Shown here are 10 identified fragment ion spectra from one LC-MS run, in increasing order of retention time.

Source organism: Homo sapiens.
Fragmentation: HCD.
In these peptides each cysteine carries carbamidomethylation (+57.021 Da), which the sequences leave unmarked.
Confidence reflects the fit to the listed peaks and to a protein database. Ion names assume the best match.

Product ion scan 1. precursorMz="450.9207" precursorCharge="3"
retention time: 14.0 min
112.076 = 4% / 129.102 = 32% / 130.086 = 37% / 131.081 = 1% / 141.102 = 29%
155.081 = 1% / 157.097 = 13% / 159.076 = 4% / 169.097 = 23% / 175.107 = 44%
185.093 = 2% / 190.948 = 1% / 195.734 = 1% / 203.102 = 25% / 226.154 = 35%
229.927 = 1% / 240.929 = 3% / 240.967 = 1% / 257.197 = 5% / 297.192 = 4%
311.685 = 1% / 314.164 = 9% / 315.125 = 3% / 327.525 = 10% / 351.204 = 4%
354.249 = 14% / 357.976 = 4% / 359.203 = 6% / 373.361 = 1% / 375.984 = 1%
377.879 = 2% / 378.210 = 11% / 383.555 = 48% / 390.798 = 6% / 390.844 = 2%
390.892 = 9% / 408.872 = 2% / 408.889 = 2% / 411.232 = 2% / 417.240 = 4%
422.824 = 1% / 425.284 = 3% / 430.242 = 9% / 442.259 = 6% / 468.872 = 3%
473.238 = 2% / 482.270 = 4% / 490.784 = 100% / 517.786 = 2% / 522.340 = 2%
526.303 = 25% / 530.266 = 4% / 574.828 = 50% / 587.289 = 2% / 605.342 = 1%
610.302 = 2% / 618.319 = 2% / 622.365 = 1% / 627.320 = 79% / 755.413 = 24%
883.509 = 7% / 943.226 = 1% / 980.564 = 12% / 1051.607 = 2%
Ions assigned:
| m/z | ion |
|---|---|
| 359.203 | y3+ +PSR |
| 530.266 | y5+ +GN |
| 627.320 | y6+ +P |
| 314.164 | y6++ |
| 755.413 | y7+ +K |
| 378.210 | y7++ |
| 883.509 | y8+ +K |
| 442.259 | y8++ |
| 980.564 | y9+ +P |
| 490.784 | y9++ |
| 1051.607 | y10+ +A |
| 526.303 | y10++ |
| 351.204 | y10+++ |
| 574.828 | y11++ +P |
| 383.555 | y11+++ |
| 417.240 | y12+++ +T |
| 203.102 | b2+ +TT |
| 482.270 | y9-NH3++ |
| 517.786 | y10-NH3++ |
| 185.093 | b2-H2O+ |
| 175.107 | a2+ |
| 141.102 | PA-CO internal |
| 155.081 | PG internal |
| 169.097 | PA internal |
| 226.154 | PK internal |
| 257.197 | KK internal |
| 297.192 | APK internal |
| 354.249 | PKK internal |
| 425.284 | APKK internal |
| 522.340 | PAPKK internal |
| 622.365 | PKKPGN internal |
Candidate: TTPAPKKPGNPSR
ID confidence: 0.99
Chemical formula: C58H99N19O18
Calculated mass: 1349.7415 Da
Precursor mass error: -0.9 ppm
Intensity explained: 78%

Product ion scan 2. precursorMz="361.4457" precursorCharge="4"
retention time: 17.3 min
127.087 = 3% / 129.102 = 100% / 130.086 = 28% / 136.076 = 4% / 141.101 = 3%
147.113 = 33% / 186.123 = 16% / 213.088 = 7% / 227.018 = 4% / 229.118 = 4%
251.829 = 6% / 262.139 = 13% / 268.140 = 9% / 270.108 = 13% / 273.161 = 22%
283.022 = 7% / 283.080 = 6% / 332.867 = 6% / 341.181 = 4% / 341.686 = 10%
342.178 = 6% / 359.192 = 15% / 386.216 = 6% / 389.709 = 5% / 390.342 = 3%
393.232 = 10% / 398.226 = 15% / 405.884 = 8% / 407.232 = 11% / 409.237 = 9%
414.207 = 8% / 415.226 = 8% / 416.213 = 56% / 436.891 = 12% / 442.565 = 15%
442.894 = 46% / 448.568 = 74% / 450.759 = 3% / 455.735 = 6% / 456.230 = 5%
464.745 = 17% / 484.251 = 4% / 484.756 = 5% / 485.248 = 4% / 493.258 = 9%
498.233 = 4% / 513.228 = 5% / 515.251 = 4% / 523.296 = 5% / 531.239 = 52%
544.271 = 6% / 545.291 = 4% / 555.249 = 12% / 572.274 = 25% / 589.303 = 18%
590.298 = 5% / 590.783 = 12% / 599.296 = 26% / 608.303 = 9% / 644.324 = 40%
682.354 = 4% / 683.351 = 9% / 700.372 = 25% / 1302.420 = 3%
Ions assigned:
| m/z | ion |
|---|---|
| 147.113 | y1+ +K |
| 262.139 | y2+ +D |
| 359.192 | y3+ +P |
| 416.213 | y4+ +G |
| 531.239 | y5+ +D |
| 644.324 | y6+ +L |
| 415.226 | y8++ +GK |
| 405.884 | y11+++ +RET |
| 448.568 | y12+++ +Q |
| 129.102 | y1-H2O+ |
| 130.086 | y1-NH3+ |
| 341.181 | y3-H2O+ |
| 513.228 | y5-H2O+ |
| 270.108 | DGP internal |
| 414.207 | QRE internal |
Candidate: VQRETGKLDGPDK
ID confidence: 0.99
Chemical formula: C60H103N19O22
Calculated mass: 1441.7525 Da
Precursor mass error: +0.8 ppm
Intensity explained: 49%

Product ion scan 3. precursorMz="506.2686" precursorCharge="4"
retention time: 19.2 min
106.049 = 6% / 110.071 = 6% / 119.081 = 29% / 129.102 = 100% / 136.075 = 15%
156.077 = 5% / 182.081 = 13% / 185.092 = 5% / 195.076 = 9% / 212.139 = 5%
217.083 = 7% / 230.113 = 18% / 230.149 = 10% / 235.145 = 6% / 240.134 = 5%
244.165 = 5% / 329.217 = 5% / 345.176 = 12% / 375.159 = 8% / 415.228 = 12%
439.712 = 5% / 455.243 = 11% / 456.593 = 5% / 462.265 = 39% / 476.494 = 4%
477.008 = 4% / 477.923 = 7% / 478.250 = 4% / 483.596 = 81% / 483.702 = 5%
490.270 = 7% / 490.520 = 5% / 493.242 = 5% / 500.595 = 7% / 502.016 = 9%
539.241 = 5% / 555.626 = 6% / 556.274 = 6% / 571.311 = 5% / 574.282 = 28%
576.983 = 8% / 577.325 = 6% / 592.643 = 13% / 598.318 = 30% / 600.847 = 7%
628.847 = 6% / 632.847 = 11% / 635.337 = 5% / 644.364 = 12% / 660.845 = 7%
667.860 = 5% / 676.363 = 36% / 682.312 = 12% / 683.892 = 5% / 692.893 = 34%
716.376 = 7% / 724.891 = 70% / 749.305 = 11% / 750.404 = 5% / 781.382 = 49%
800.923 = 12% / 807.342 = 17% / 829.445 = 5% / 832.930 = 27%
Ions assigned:
| m/z | ion |
|---|---|
| 244.165 | y2+ +PK |
| 632.847 | y10++ |
| 676.363 | y11++ +S |
| 724.891 | y12++ +P |
| 483.596 | y12+++ |
| 832.930 | y14++ +TD |
| 555.626 | y14+++ |
| 598.318 | y15+++ +K |
| 230.113 | b2+ +TQ |
| 574.282 | b5+ +KTD |
| 129.102 | y1-H2O+ |
| 600.847 | y10-CH4SO++ |
| 644.364 | y11-CH4SO++ |
| 692.893 | y12-CH4SO++ |
| 716.376 | y12-NH3++ |
| 556.274 | b5-H2O+ |
| 490.270 | prec-CH4SO++++ |
| 502.016 | prec-NH3++++ |
| 345.176 | KTD internal |
| 110.071 | immonium H |
| 490.520 | prec-CH4SO++++ isotope |
Candidate: TQKTDPSVRPM(+15.99)HERVPK
ID confidence: 0.90
Chemical formula: C85H144N28O27S
Calculated mass: 2021.0476 Da
Precursor mass error: -1.2 ppm
Intensity explained: 56%

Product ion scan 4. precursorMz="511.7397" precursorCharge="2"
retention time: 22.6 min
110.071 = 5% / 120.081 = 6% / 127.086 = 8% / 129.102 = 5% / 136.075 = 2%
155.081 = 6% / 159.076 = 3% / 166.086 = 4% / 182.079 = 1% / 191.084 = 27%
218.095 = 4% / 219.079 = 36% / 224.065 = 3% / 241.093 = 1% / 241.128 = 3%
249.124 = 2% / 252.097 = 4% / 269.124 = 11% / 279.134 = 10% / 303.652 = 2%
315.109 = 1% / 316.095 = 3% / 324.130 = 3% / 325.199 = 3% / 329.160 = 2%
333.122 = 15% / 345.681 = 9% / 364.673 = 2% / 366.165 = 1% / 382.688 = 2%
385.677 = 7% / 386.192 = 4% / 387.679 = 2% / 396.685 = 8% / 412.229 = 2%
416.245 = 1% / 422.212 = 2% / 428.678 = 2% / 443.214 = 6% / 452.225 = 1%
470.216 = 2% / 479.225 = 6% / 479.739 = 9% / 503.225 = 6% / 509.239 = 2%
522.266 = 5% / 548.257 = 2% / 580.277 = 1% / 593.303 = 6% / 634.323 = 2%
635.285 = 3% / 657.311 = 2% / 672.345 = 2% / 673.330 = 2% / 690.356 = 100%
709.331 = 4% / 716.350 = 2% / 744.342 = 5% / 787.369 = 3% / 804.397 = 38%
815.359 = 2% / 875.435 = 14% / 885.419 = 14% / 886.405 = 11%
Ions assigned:
| m/z | ion |
|---|---|
| 182.079 | y1+ +Y |
| 279.134 | y2+ +P |
| 366.165 | y3+ +S |
| 522.266 | y4+ +R |
| 593.303 | y5+ +A |
| 690.356 | y6+ +P |
| 345.681 | y6++ |
| 804.397 | y7+ +N |
| 875.435 | y8+ +A |
| 219.079 | b2+ +M(+15.99)A |
| 333.122 | b3+ +N |
| 657.311 | b6+ +PAR |
| 329.160 | b6++ |
| 744.342 | b7+ +S |
| 672.345 | y6-H2O+ |
| 673.330 | y6-NH3+ |
| 787.369 | y7-NH3+ |
| 155.081 | b2-CH4SO+ |
| 269.124 | b3-CH4SO+ |
| 315.109 | b3-H2O+ |
| 316.095 | b3-NH3+ |
| 191.084 | a2+ |
| 716.350 | a7+ |
| 479.739 | prec-CH4SO++ |
| 503.225 | prec-NH3++ |
| 325.199 | PAR internal |
| 412.229 | PARS internal |
| 136.075 | immonium Y |
Candidate: M(+15.99)ANPARSPY
ID confidence: 0.99
Chemical formula: C43H67N13O14S
Calculated mass: 1021.4651 Da
Precursor mass error: -0.3 ppm
Intensity explained: 70%

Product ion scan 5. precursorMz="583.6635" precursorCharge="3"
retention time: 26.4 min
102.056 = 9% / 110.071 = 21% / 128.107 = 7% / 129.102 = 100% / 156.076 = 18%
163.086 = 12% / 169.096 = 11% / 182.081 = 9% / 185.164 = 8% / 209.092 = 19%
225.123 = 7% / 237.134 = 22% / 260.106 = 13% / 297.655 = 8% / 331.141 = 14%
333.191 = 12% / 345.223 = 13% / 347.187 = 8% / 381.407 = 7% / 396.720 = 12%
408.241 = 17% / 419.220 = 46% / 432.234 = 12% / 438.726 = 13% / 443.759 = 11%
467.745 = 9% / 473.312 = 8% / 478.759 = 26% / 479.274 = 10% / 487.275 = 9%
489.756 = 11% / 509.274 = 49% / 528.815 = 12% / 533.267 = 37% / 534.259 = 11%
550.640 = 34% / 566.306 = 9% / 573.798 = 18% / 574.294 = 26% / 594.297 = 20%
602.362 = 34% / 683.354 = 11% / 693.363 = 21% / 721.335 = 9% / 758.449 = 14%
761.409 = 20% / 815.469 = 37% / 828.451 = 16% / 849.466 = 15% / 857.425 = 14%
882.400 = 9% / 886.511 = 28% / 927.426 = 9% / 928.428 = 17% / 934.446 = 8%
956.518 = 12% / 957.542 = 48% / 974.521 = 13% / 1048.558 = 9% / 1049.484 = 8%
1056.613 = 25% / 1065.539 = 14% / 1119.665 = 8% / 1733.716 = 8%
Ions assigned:
| m/z | ion |
|---|---|
| 345.223 | y3+ +AVR |
| 473.312 | y4+ +K |
| 602.362 | y5+ +E |
| 758.449 | y7+ +GV |
| 815.469 | y8+ +G |
| 408.241 | y8++ |
| 886.511 | y9+ +A |
| 443.759 | y9++ |
| 957.542 | y10+ +A |
| 479.274 | y10++ |
| 1056.613 | y11+ +V |
| 528.815 | y11++ |
| 761.409 | y15++ |
| 550.640 | y16+++ +K |
| 594.297 | b5+ |
| 297.655 | b5++ |
| 693.363 | b6+ +V |
| 347.187 | b6++ |
| 396.720 | b7++ +V |
| 432.234 | b8++ +A |
| 1048.558 | b11+ +AGG |
| 974.521 | b10-NH3+ |
| 566.306 | a5+ |
| 102.056 | immonium E |
| 110.071 | immonium H |
Candidate: VKDNHVVAAGGVEKAVR
ID confidence: 0.99
Chemical formula: C75H129N25O23
Calculated mass: 1747.9693 Da
Precursor mass error: -0.4 ppm
Intensity explained: 40%

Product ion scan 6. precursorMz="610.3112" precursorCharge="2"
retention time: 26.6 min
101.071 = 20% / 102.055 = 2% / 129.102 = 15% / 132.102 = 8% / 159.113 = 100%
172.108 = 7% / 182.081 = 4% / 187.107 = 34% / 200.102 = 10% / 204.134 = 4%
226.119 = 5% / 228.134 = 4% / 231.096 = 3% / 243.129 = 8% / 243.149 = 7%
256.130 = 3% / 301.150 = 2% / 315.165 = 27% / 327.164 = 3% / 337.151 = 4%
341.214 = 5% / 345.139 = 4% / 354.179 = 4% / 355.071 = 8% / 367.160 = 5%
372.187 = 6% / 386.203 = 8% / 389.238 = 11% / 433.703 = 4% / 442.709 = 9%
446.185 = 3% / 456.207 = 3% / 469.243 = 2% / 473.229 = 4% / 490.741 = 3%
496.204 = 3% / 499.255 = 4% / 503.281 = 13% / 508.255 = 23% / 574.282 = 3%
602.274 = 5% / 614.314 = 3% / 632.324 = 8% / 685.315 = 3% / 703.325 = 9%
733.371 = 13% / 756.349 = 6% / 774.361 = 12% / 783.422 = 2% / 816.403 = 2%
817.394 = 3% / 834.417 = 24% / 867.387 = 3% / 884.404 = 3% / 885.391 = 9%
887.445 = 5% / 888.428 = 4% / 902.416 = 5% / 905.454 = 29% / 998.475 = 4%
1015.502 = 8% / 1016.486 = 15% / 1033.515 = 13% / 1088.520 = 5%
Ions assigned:
| m/z | ion |
|---|---|
| 132.102 | y1+ +L |
| 389.238 | y3+ +KE |
| 503.281 | y4+ +N |
| 632.324 | y5+ +E |
| 733.371 | y6+ +T |
| 834.417 | y7+ +T |
| 905.454 | y8+ +A |
| 1033.515 | y9+ +Q |
| 187.107 | b2+ +SV |
| 315.165 | b3+ +Q |
| 386.203 | b4+ +A |
| 1088.520 | b10+ |
| 614.314 | y5-H2O+ |
| 816.403 | y7-H2O+ |
| 817.394 | y7-NH3+ |
| 887.445 | y8-H2O+ |
| 888.428 | y8-NH3+ |
| 1015.502 | y9-H2O+ |
| 1016.486 | y9-NH3+ |
| 508.255 | y9-H2O++ |
| 469.243 | b5-H2O+ |
| 159.113 | a2+ |
| 172.108 | QA-CO internal |
| 200.102 | QA internal |
| 228.134 | VQ internal |
| 231.096 | TE internal |
| 301.150 | QAT internal |
| 345.139 | TEN internal |
| 354.179 | ENK-H2O internal |
| 372.187 | ENK internal |
| 446.185 | TTEN internal |
| 101.071 | immonium Q |
| 102.055 | immonium E |
Candidate: SVQATTENKEL
ID confidence: 0.99
Chemical formula: C50H86N14O21
Calculated mass: 1218.6092 Da
Precursor mass error: -1.1 ppm
Intensity explained: 72%

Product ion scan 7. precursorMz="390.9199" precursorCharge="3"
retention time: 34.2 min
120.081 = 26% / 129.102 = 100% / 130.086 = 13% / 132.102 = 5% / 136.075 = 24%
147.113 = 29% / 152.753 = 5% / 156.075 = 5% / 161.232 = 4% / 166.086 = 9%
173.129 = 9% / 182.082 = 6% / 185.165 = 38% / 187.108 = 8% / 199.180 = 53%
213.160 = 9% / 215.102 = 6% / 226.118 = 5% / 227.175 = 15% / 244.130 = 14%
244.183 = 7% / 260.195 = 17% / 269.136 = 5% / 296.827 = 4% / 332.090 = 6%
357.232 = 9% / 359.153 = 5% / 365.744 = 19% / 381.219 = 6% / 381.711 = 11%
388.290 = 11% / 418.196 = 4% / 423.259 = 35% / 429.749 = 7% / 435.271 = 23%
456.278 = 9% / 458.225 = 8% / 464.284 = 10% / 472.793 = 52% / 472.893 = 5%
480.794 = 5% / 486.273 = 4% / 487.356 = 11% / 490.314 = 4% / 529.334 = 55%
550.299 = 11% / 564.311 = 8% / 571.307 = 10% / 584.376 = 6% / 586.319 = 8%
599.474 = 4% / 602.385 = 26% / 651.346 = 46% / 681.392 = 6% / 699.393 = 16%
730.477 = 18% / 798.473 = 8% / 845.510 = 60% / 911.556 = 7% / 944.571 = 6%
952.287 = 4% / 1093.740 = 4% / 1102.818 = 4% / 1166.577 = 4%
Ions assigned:
| m/z | ion |
|---|---|
| 147.113 | y1+ +K |
| 260.195 | y2+ +I |
| 388.290 | y3+ +K |
| 487.356 | y4+ +V |
| 244.183 | y4++ |
| 602.385 | y5+ +D |
| 730.477 | y6+ +K |
| 365.744 | y6++ |
| 845.510 | y7+ +D |
| 423.259 | y7++ |
| 944.571 | y8+ +V |
| 472.793 | y8++ |
| 529.334 | y9++ +L |
| 227.175 | b2+ +IL |
| 911.556 | b8+ |
| 456.278 | b8++ |
| 129.102 | y1-H2O+ |
| 130.086 | y1-NH3+ |
| 584.376 | y5-H2O+ |
| 357.232 | y6-NH3++ |
| 464.284 | y8-NH3++ |
| 199.180 | a2+ |
| 185.165 | LV-CO internal |
| 187.108 | VD-CO internal |
| 213.160 | LV internal |
| 215.102 | VD internal |
| 244.130 | DK internal |
| 359.153 | DKD internal |
| 458.225 | VDKD internal |
Candidate: ILVDKDVKIK
ID confidence: 0.99
Chemical formula: C54H99N13O15
Calculated mass: 1169.7384 Da
Precursor mass error: -0.4 ppm
Intensity explained: 67%

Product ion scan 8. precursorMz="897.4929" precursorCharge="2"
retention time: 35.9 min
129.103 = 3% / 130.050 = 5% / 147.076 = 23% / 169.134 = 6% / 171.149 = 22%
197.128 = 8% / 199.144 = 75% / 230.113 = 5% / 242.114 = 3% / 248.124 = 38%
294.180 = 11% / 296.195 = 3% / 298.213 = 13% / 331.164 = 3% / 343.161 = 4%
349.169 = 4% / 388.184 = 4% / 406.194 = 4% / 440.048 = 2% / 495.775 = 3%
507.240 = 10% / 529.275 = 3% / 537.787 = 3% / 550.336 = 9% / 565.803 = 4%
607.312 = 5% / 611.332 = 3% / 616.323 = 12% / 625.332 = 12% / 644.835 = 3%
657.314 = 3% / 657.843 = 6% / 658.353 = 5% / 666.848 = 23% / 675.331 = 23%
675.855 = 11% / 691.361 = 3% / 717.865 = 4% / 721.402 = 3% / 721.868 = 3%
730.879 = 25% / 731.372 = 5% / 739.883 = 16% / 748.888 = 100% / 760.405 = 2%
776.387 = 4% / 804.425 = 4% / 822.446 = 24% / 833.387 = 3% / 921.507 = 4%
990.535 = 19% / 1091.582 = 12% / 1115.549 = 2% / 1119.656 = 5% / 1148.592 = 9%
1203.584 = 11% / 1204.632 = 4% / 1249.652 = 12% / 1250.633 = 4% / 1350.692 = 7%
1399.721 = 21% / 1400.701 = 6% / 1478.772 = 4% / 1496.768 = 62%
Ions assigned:
| m/z | ion |
|---|---|
| 147.076 | y1+ +Q |
| 248.124 | y2+ +T |
| 349.169 | y3+ +T |
| 406.194 | y4+ +G |
| 507.240 | y5+ +T |
| 675.331 | y7+ +PA |
| 1399.721 | y15+ |
| 1496.768 | y16+ +P |
| 748.888 | y16++ |
| 199.144 | b2+ +VV |
| 298.213 | b3+ +V |
| 1119.656 | b12+ |
| 130.050 | y1-NH3+ |
| 230.113 | y2-H2O+ |
| 331.164 | y3-H2O+ |
| 388.184 | y4-H2O+ |
| 657.314 | y7-H2O+ |
| 691.361 | y15-H2O++ |
| 1478.772 | y16-H2O+ |
| 739.883 | y16-H2O++ |
| 171.149 | a2+ |
| 169.134 | VP-CO internal |
| 197.128 | VP internal |
| 294.180 | VPP internal |
| 296.195 | VVP internal |
| 550.336 | PPVGAK internal |
Candidate: VVVPPVGAKGNTPATGTTQ
ID confidence: 0.99
Chemical formula: C78H132N22O26
Calculated mass: 1792.9683 Da
Precursor mass error: +1.6 ppm
Intensity explained: 64%

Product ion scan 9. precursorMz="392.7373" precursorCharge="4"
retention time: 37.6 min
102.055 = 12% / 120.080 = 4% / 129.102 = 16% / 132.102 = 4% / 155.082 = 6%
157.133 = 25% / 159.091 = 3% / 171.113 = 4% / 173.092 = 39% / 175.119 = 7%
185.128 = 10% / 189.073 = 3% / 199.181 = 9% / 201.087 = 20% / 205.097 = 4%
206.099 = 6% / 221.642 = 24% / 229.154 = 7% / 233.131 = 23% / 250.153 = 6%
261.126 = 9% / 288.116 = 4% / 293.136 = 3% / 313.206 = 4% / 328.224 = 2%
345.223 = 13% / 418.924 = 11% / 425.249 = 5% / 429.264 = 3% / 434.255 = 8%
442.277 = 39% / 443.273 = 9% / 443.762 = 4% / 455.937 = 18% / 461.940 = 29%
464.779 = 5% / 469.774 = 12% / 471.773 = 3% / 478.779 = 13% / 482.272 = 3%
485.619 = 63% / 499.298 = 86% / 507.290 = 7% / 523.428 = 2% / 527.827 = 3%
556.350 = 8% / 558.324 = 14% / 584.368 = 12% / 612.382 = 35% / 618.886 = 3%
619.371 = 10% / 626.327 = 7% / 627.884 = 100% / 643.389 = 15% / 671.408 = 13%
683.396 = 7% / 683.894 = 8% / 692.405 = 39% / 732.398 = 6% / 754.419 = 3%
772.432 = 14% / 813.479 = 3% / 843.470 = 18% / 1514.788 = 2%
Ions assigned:
| m/z | ion |
|---|---|
| 175.119 | y1+ +R |
| 345.223 | y3+ +GL |
| 442.277 | y4+ +P |
| 221.642 | y4++ |
| 499.298 | y5+ +G |
| 250.153 | y5++ |
| 612.382 | y6+ +L |
| 527.827 | y10++ |
| 584.368 | y11++ +I |
| 627.884 | y12++ +S |
| 418.924 | y12+++ |
| 692.405 | y13++ +E |
| 461.940 | y13+++ |
| 485.619 | y14+++ +A |
| 185.128 | b2+ +LA |
| 478.779 | b9++ |
| 425.249 | y4-NH3+ |
| 482.272 | y5-NH3+ |
| 619.371 | y12-NH3++ |
| 683.396 | y13-H2O++ |
| 683.894 | y13-NH3++ |
| 469.774 | b9-H2O++ |
| 157.133 | a2+ |
| 155.082 | GP internal |
| 171.113 | LG internal |
| 173.092 | AE-CO internal |
| 201.087 | AE internal |
| 288.116 | AES internal |
| 443.273 | RTGK internal |
| 102.055 | immonium E |
Candidate: LAESIRTGKLGPGLR
ID confidence: 0.99
Chemical formula: C68H122N22O20
Calculated mass: 1566.9206 Da
Precursor mass error: -0.3 ppm
Intensity explained: 72%

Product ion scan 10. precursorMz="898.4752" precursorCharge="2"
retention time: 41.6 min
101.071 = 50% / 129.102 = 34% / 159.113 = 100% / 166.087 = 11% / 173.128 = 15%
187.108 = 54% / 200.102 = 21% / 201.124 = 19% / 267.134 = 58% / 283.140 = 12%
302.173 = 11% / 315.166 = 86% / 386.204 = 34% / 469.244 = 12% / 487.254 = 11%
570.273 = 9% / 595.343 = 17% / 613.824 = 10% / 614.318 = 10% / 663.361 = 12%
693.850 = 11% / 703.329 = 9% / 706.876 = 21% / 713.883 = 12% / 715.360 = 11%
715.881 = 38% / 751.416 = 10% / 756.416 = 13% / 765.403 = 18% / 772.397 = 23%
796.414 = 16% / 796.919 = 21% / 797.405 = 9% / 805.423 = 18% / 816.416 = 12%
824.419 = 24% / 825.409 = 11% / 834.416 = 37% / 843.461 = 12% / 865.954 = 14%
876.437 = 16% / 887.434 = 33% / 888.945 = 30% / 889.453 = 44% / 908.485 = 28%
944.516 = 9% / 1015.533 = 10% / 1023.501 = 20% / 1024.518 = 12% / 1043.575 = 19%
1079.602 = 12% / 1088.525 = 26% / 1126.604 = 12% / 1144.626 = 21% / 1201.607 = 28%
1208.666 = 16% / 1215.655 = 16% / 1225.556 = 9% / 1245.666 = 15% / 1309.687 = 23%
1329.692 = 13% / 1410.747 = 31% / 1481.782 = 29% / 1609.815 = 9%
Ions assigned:
| m/z | ion |
|---|---|
| 166.087 | y1+ +F |
| 267.134 | y2+ +T |
| 595.343 | y5+ +KTV |
| 1079.602 | y9+ |
| 1208.666 | y10+ +E |
| 1309.687 | y11+ +T |
| 1410.747 | y12+ +T |
| 1481.782 | y13+ +A |
| 1609.815 | y14+ +Q |
| 805.423 | y14++ |
| 187.108 | b2+ +SV |
| 315.166 | b3+ +Q |
| 386.204 | b4+ +A |
| 487.254 | b5+ +T |
| 1088.525 | b10+ |
| 1201.607 | b11+ +L |
| 1329.692 | b12+ +K |
| 715.881 | b13++ +T |
| 765.403 | b14++ +V |
| 796.414 | y14-H2O++ |
| 796.919 | y14-NH3++ |
| 469.244 | b5-H2O+ |
| 706.876 | b13-H2O++ |
| 756.416 | b14-H2O++ |
| 159.113 | a2+ |
| 889.453 | prec-H2O++ |
| 173.128 | TV-CO internal |
| 200.102 | QA internal |
| 201.124 | TV internal |
| 302.173 | TVT internal |
| 101.071 | immonium Q |
Candidate: SVQATTENKELKTVTF
ID confidence: 0.99
Chemical formula: C78H130N20O28
Calculated mass: 1794.9363 Da
Precursor mass error: -0.3 ppm
Intensity explained: 62%